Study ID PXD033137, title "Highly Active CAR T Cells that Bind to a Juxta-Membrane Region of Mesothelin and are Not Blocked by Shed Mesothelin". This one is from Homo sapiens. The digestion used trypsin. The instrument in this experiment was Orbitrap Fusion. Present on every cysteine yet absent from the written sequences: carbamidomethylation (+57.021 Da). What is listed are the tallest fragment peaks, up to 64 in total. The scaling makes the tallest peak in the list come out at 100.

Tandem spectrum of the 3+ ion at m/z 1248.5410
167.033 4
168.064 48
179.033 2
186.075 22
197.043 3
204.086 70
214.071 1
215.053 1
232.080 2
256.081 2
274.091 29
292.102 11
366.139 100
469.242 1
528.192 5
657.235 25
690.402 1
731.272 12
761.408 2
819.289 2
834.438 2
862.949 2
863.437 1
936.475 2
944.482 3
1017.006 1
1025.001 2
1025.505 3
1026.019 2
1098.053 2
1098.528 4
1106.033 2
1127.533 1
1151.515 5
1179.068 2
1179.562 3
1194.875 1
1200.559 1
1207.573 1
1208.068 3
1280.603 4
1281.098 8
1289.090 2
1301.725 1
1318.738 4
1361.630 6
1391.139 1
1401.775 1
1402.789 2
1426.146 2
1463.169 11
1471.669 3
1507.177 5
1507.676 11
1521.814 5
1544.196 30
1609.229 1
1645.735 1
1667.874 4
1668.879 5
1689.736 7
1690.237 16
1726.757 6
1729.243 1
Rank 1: no peptide assigned
Observed mass: 3742.601 Da